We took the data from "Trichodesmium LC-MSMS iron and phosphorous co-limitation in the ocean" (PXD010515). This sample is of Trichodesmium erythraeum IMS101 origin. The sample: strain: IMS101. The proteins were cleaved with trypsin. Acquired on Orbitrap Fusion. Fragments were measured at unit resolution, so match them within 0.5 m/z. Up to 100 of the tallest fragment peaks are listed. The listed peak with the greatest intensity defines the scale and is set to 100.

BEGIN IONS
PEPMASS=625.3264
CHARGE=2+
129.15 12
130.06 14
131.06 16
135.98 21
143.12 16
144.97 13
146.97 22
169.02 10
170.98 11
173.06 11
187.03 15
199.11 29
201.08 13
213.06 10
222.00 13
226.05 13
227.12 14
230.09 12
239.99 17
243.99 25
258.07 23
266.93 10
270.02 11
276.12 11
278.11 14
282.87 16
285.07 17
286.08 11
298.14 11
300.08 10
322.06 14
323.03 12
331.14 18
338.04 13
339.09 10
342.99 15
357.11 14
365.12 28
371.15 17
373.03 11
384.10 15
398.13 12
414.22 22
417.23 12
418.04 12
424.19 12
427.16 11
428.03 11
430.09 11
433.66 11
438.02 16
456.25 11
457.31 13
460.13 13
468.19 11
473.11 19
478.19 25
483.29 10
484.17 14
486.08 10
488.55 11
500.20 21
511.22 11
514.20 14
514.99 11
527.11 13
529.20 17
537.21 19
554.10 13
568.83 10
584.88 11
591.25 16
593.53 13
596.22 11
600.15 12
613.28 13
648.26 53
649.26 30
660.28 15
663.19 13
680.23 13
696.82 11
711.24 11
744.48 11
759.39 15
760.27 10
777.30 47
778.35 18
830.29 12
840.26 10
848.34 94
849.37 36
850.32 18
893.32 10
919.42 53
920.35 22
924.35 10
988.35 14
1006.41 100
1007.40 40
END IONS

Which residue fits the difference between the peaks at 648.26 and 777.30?
Taking the difference yields 129.04, in agreement with glutamate (E), residue mass 129.04.

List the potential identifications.
* SGVSAAEGLLSMK (prob. 99%)

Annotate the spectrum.
144.97 b2 | 146.97 y1 | 226.05 b3-H2O | 243.99 b3 | 278.11 y2 | 331.14 b4 | 365.12 y3 | 384.10 b5-H2O | 460.13 y4-H2O or y9²⁺ | 473.11 b6 | 478.19 y4 | 591.25 y5 | 648.26 y6 | 649.26 y6+i | 777.30 y7 | 778.35 y7+i | 830.29 y8-H2O | 848.34 y8 | 849.37 y8+i | 919.42 y9 | 920.35 y9+i | 1006.41 y10 | 1007.40 y10+i

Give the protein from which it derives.
Peptidase S8 and S53, subtilisin, kexin, sedolisin (Tery_4393, Q10WJ3), residues 600 to 612.

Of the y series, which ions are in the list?
y1, y2, y3, y4, y5, y6, y7, y8, y9 and y10.

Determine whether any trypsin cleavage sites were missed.
Zero missed sites.